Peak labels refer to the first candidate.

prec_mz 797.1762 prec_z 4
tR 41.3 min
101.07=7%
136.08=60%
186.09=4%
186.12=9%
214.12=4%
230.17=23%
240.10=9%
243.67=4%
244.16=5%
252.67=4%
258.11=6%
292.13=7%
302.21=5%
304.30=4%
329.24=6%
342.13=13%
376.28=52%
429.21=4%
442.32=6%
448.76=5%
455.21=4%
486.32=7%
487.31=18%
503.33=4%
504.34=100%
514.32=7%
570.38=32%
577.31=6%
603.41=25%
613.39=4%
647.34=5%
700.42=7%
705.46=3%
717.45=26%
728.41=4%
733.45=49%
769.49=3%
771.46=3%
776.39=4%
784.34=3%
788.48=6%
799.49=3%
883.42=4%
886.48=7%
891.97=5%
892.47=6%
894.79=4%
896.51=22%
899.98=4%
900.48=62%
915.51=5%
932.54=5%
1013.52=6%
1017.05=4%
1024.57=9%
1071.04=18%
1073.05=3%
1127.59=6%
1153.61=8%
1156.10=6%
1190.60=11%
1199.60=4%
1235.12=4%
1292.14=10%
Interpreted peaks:
- 376.28: y1
- 504.34: y2
- 252.67: y2(2+)
- 603.41: y3
- 302.21: y3(2+)
- 717.45: y4
- 788.48: y5
- 932.54: y7
- 1017.05: y14(2+)
- 329.24: b1
- 442.32: b2
- 570.38: b3
- 733.45: b4
- 896.51: b5
- 1024.57: b6
- 1153.61: b7
- 900.48: b10(2+)
- 1013.52: b12(2+)
- 1071.04: b13(2+)
- 1127.59: b14(2+)
- 1156.10: b15(2+)
- 1199.60: b16(2+)
- 1235.12: b17(2+)
- 1292.14: b18(2+)
- 486.32: y2-18
- 487.31: y2-17
- 244.16: y2-17(2+)
- 700.42: y4-17
- 771.46: y5-17
- 915.51: y7-17
- 1073.05: y15-17(2+)
- 891.97: b10-17(2+)
- 1190.60: b16-18(2+)
- 705.46: a4
- 186.09: internal-AN
- 186.12: internal-NV-28
- 214.12: internal-NV
- 240.10: internal-QE-18
- 258.11: internal-QE
- 292.13: internal-QY
- 342.13: internal-PED
- 455.21: internal-PEDL
- 647.34: internal-C[+57.0215]EK[+229.1629]
- 101.07: imm Q
- 136.08: imm Y
- 230.17: whole tag
- 892.47: b10-17(2+) isotope
Peptide: [+229.1629]-VLQYYQEC[+57.0215]EK[+229.1629]PEDLGSANVQK[+229.1629], probability 0.99
Mods: a TMT 6/10/11-plex tag on the N-terminus, carbamidomethylation on C8, a TMT 6/10/11-plex tag on K10 and a TMT 6/10/11-plex tag on K21; Molecular formula: C132[13C]12H228N31[15N]3O44S; Calculated monoisotopic mass: 3184.6683 Da; Intensity explained: 90%; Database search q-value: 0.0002; Neutral mass: 3184.676 Da; Order not shown by the fragments: C8-K10, P11-E12

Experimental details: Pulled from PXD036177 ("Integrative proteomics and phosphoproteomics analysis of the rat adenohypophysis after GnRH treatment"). Sample organism: Rattus norvegicus. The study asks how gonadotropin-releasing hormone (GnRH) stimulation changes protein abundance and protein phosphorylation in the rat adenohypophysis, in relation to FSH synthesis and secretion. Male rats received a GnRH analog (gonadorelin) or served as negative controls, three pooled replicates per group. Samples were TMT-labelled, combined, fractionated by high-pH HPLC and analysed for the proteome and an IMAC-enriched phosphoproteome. Conditions of this sample: material: adenohypophysis; multiplexed conditions: negative control and GnRH (gonadorelin) treated. Digestion enzyme: trypsin. Instrument = Q Exactive HF; fragmentation = HCD.